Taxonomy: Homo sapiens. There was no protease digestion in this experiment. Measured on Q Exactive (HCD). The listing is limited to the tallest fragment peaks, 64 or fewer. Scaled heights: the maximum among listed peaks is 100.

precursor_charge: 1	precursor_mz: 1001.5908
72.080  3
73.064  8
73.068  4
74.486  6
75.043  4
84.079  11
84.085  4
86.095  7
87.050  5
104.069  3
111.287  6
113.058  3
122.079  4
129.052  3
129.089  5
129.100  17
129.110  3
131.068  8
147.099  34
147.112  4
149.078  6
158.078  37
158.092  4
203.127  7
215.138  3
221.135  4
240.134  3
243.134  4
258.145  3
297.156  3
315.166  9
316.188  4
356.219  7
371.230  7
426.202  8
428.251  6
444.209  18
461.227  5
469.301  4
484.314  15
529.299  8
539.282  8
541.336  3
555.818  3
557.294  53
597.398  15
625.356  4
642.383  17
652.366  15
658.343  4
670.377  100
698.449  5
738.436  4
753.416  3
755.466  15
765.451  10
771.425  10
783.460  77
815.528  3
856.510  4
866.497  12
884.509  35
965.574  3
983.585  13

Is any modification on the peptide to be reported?
None to report.

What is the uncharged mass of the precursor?
Result 1000.584 Da; calc: (m/z − 1.00728) × 1.

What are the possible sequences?
GEKELILTV (99%)

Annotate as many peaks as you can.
[(72.080, "V immonium"), (84.079, "K-NH3 immonium"), (86.095, "L/I immonium"), (215.138, "int LT"), (240.134, "int EK-H2O"), (243.134, "int EL"), (258.145, "int EK"), (315.166, "b3"), (356.219, "int ELI"), (371.230, "int KEL"), (426.202, "b4-H2O"), (444.209, "b4"), (469.301, "int ELIL"), (484.314, "int KELI"), (529.299, "a5"), (539.282, "b5-H2O"), (557.294, "b5"), (642.383, "a6"), (652.366, "b6-H2O"), (670.377, "b6"), (755.466, "a7"), (765.451, "b7-H2O"), (783.460, "b7"), (815.528, "y7"), (856.510, "a8"), (866.497, "b8-H2O"), (884.509, "b8"), (983.585, "p-H2O")]

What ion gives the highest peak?
m/z 670.377 is due to b6, that is, the first 6 residues (GEKELI), charge 1+.

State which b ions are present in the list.
b3, b4, b5, b6, b7 and b8.

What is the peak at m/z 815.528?
The ion y7 accounts for m/z 815.528: the last 7 residues (KELILTV), charge 1+.